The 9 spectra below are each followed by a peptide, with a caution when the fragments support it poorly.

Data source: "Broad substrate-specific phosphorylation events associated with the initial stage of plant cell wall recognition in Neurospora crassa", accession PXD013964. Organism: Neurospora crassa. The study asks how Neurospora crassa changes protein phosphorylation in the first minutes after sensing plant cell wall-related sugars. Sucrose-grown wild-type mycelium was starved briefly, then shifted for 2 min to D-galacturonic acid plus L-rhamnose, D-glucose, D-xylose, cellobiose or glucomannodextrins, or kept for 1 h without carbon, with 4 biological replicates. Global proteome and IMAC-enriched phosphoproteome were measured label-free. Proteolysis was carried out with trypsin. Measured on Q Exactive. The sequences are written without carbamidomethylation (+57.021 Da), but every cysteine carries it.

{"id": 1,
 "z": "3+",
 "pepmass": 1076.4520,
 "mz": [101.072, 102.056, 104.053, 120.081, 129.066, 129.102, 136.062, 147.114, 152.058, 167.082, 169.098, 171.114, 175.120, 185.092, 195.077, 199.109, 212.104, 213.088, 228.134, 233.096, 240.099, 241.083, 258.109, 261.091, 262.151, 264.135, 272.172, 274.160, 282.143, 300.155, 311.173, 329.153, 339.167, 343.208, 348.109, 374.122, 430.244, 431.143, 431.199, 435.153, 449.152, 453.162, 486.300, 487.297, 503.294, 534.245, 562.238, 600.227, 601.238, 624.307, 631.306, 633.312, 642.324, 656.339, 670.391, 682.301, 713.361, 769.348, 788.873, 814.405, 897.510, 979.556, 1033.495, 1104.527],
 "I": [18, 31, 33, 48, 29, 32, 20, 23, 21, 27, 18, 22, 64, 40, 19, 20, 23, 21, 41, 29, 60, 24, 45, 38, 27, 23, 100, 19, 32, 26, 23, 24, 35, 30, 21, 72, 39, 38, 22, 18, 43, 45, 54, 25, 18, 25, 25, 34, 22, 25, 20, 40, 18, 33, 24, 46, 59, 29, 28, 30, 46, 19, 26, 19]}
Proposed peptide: no confident match

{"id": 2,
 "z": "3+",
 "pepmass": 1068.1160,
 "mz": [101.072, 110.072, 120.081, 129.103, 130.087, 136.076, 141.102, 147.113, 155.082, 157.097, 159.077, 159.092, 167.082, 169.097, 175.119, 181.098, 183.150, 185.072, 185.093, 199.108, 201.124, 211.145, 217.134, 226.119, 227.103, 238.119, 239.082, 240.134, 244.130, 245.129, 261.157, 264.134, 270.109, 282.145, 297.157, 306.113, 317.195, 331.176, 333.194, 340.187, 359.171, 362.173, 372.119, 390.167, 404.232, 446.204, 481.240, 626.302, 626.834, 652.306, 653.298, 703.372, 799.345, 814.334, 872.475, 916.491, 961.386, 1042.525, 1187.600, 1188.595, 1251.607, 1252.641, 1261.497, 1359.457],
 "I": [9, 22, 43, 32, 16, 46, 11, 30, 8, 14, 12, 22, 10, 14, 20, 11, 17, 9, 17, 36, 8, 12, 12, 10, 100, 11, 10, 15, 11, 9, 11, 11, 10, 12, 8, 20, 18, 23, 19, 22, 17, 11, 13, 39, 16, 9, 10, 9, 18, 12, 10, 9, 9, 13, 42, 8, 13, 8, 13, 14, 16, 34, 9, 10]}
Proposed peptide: DEDRTNTFCGT(ph)PEYLAPELLM(ox)GNGYNK at M+1
ID confidence: 0.20
Alternatives: DEDRTNT(ph)FCGTPEYLAPELLM(ox)GNGYNK at M+1 - 0.20; DEDRT(ph)NTFCGTPEYLAPELLM(ox)GNGYNK at M+1 - 0.15; something unlisted - 0.45
Fragment assignments for the first candidate:
y1+ 147.113
y2+ 261.157
y4+ 481.240
y6+ 652.306
y7+ 799.345
y11+ 1251.607
y11++ 626.302
y1-H2O+ 129.103
y1-NH3+ 130.087
y2-NH3+ 244.130
y11-CH4SO+ 1187.600
b7-H2O+ 814.334
b8-H2O+ 961.386
b11-H2O+ 1359.457
internal PEL 340.187
internal PEY 390.167
Imm-F 120.081
Imm-Y 136.076
y11-CH4SO+ iso1 1188.595

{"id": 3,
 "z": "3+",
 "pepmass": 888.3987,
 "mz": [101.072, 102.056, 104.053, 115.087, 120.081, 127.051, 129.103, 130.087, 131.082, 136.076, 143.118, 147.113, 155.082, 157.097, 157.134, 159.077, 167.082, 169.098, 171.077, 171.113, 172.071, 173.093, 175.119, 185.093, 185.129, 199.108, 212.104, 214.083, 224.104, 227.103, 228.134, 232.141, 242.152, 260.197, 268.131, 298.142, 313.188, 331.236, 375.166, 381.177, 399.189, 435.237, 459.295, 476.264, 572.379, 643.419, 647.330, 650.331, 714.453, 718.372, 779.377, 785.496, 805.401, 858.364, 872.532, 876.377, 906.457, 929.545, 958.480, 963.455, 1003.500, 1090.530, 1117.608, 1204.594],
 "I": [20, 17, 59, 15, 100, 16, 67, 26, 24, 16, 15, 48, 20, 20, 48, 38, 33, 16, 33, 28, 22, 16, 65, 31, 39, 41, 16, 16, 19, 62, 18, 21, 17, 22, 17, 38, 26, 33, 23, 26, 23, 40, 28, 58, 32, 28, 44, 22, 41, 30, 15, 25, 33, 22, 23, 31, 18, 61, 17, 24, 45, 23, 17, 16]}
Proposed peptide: SAFS(ph)PSSETPEATSSGMGSAAALQALK
ID confidence: 0.50
Alternatives: SAFSPSSET(ph)PEATSSGMGSAAALQALK - 0.15; SAFSPSSETPEATSS(ph)GMGSAAALQALK - 0.10; SAFSPSSETPEATS(ph)SGMGSAAALQALK - 0.05; something unlisted - 0.20
Fragment assignments for the first candidate:
y1+ 147.113
y2+ 260.197
y3+ 331.236
y4+ 459.295
y5+ 572.379
y6+ 643.419
y7+ 714.453
y8+ 785.496
y9+ 872.532
y10+ 929.545
y12+ 1117.608
b2+ 159.077
y1-H2O+ 129.103
y1-NH3+ 130.087
b4-H3PO4+ 375.166
b9-H3PO4+ 876.377
a2+ 131.082
internal PEA 298.142
internal ALQ 313.188
internal TPEA 399.189
Imm-Q 101.072
Imm-E 102.056
Imm-M 104.053
Imm-F 120.081

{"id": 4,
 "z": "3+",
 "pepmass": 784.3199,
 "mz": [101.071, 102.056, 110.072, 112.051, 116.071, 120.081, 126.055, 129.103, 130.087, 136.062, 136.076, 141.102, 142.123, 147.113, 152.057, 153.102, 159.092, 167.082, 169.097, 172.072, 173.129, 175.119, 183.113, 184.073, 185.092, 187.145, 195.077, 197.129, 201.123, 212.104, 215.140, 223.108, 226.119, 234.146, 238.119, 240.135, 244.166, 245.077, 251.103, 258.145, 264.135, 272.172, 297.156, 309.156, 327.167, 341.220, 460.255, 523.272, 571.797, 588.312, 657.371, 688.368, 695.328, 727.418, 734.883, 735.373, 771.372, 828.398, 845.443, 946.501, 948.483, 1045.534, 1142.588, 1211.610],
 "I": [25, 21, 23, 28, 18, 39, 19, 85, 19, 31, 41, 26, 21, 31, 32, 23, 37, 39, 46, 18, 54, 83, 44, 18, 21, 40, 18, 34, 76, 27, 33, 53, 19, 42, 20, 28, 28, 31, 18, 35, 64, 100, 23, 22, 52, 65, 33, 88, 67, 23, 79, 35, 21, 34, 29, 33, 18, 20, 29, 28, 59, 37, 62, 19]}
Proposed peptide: SYSWMNAGAGGGGGGGGGGGS(ph)GASTPR at M+1
ID confidence: 0.85
Alternatives: something unlisted - 0.15
Calculated mass: 2348.9230 Da; Protein: Transcription initiation factor TFIID subunit 4 (NCU03480, Q1K508)
Fragment assignments:
y1+ 175.119
y2+ 272.172
y4+ 460.255
y6+ 588.312
b2+ 251.103
y9-H3PO4+ 771.372
y10-H3PO4+ 828.398
a2+ 223.108
Imm-Y 136.076
Imm-W 159.092

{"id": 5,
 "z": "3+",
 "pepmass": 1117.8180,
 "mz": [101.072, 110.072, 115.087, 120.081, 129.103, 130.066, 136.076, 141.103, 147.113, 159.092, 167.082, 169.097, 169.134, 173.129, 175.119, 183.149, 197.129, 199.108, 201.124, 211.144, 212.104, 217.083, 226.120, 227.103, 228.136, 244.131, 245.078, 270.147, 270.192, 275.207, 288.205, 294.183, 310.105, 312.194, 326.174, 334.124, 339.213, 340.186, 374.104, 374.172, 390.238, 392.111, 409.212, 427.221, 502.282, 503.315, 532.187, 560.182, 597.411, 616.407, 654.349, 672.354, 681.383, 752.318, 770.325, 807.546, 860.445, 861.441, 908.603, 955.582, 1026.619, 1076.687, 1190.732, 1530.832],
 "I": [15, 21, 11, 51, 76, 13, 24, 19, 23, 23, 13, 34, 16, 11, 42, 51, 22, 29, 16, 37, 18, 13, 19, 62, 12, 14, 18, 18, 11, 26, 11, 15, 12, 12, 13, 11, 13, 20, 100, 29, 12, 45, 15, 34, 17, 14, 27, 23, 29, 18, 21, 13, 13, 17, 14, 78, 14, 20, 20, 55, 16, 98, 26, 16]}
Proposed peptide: EDM(ox)WYGSTTSTFCGT(ph)PEFMAPEILLDKK at M+1
ID confidence: 0.50
Alternatives: EDM(ox)WYGS(ph)TTSTFCGTPEFMAPEILLDKK at M+1 - 0.10; EDM(ox)WY(ph)GSTTSTFCGTPEFMAPEILLDKK at M+1 - 0.05; EDM(ox)WYGSTTS(ph)TFCGTPEFMAPEILLDKK at M+1 - 0.05; something unlisted - 0.30
Fragment assignments for the first candidate:
y1+ 147.113
y2+ 275.207
y3+ 390.238
y4+ 503.315
y5+ 616.407
y8+ 955.582
y9+ 1026.619
y13+ 1530.832
b2+ 245.078
b3+ 392.111
y1-H2O+ 129.103
b3-H2O+ 374.104
b4-H2O+ 560.182
a2+ 217.083
internal PEI 340.186
internal PEF 374.172
internal PEILLD 681.383
Imm-F 120.081
Imm-Y 136.076
Imm-W 159.092

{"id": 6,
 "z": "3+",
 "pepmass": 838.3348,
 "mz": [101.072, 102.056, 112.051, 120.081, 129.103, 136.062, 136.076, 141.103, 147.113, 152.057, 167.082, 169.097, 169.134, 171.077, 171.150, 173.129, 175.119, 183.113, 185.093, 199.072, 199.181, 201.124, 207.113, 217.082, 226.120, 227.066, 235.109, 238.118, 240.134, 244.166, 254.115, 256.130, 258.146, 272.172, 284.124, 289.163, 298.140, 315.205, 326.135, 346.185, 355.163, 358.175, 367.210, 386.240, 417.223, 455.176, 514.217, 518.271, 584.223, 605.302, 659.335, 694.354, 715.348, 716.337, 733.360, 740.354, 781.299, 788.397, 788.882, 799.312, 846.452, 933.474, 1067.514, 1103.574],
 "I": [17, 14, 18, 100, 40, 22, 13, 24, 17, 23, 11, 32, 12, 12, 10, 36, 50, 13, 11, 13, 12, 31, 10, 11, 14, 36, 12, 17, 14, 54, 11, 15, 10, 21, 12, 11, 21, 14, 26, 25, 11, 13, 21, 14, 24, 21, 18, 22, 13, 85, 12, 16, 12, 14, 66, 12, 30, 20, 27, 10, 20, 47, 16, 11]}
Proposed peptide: FSGGS(ph)GPSSDS(ph)PADGLSLQSTAGNR at M+1
ID confidence: 0.30
Alternatives: FSGGSGPS(ph)SDS(ph)PADGLSLQSTAGNR at M+1 - 0.25; FSGGSGPSS(ph)DS(ph)PADGLSLQSTAGNR at M+1 - 0.15; something unlisted - 0.30
Fragment assignments for the first candidate:
y1+ 175.119
y2+ 289.163
y3+ 346.185
y4+ 417.223
y5+ 518.271
y6+ 605.302
y7+ 733.360
y8+ 846.452
y9+ 933.474
y11+ 1103.574
b2+ 235.109
y7-H2O+ 715.348
y7-NH3+ 716.337
y7-H2O++ 358.175
a2+ 207.113
internal GLS-H2O 240.134
internal GLS 258.146
internal PAD 284.124
Imm-Q 101.072
Imm-F 120.081

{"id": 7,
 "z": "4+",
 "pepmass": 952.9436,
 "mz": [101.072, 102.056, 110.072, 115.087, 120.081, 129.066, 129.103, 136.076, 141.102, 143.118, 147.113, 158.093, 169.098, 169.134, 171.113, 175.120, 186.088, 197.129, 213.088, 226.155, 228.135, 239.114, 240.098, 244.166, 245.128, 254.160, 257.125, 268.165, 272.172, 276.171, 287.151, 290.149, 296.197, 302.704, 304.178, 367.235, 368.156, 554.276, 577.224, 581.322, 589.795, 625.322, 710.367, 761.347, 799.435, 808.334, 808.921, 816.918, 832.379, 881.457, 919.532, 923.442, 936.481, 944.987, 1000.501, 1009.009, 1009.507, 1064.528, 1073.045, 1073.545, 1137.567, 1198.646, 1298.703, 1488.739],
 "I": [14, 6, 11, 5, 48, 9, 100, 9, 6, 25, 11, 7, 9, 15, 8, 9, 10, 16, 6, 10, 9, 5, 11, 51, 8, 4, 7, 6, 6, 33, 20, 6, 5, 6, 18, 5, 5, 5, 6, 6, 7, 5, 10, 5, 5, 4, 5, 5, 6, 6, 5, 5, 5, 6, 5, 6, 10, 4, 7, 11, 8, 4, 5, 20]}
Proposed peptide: FRPPT(ph)EPDEEQQQQQQQQQQQQQGHEIRPR at M+2
ID confidence: 0.80
Alternatives: something unlisted - 0.20
Fragment assignments:
y1+ 175.120
y2+ 272.172
y13++ 816.918
y15++ 944.987
y16++ 1009.009
y17++ 1073.045
b2+ 304.178
b6+ 808.334
y1-NH3+ 158.093
y2-H2O+ 254.160
y15-NH3++ 936.481
y16-NH3++ 1000.501
y17-NH3++ 1064.528
b2-NH3+ 287.151
b5-H3PO4+ 581.322
b6-H3PO4+ 710.367
Imm-Q 101.072
Imm-E 102.056
Imm-H 110.072
Imm-F 120.081
y16++ iso1 1009.507
y17++ iso1 1073.545

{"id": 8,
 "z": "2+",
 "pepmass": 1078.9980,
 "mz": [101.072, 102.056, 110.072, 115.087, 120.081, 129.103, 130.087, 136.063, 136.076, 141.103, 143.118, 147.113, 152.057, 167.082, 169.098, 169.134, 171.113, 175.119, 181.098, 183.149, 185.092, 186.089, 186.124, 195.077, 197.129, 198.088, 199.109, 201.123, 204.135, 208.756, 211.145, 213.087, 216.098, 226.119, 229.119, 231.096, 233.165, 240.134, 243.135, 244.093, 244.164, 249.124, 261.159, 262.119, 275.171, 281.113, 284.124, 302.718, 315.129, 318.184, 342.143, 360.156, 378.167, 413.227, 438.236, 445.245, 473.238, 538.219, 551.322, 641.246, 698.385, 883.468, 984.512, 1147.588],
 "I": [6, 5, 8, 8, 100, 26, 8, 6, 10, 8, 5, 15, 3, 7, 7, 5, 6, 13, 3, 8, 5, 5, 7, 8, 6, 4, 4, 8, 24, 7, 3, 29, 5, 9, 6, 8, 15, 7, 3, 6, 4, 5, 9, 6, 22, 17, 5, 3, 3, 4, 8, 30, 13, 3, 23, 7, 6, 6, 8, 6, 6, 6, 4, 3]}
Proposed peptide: ETFIAN(deam)EGM(ox)YTGQFIYAGK
ID confidence: 0.75
Alternatives: ETFIANEGM(ox)YTGQFIYAGK at M+1 - 0.15
Protein: 60S ribosomal protein L2 (NCU00413, Q7RVQ9)
Fragment assignments for the first candidate:
y1+ 147.113
y2+ 204.135
y3+ 275.171
y4+ 438.236
y5+ 551.322
y6+ 698.385
y8+ 883.468
y9+ 984.512
y10+ 1147.588
b2+ 231.096
b3+ 378.167
y1-H2O+ 129.103
y1-NH3+ 130.087
y2-H2O+ 186.124
b2-H2O+ 213.087
b3-H2O+ 360.156
b4-H2O+ 473.238
a1+ 102.056
internal GQ 186.089
internal FI-CO 233.165
internal TF 249.124
internal FI 261.159
Imm-Q 101.072
Imm-F 120.081
Imm-Y 136.076

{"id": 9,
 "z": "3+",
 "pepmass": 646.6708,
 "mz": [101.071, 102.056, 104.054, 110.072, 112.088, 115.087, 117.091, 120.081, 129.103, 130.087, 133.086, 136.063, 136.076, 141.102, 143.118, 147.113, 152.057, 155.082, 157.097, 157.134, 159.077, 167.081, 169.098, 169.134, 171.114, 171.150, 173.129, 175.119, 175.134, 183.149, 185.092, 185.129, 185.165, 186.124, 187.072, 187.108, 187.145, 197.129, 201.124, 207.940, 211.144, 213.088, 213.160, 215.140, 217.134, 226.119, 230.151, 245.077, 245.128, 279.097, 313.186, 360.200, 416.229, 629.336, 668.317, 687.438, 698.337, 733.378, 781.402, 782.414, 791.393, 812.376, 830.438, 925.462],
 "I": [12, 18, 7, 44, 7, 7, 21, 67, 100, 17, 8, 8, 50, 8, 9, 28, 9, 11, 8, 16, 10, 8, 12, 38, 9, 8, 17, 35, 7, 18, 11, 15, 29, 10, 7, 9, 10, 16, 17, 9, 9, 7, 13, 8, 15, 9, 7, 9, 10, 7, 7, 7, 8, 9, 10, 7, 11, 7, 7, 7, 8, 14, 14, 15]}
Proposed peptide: VLPVPFM(ox)NVLNGGSHAGGR
ID confidence: 0.85
Alternatives: something unlisted - 0.15
Calculated mass: 1936.9942 Da; Protein: Enolase (emp-7, Q7RV85)
Fragment assignments:
y1+ 175.119
y4+ 360.200
y8+ 698.337
y9+ 812.376
y10+ 925.462
b2+ 213.160
b15-NH3++ 781.402
a2+ 185.165
Imm-M 104.054
Imm-H 110.072
Imm-R-NH3 112.088
Imm-F 120.081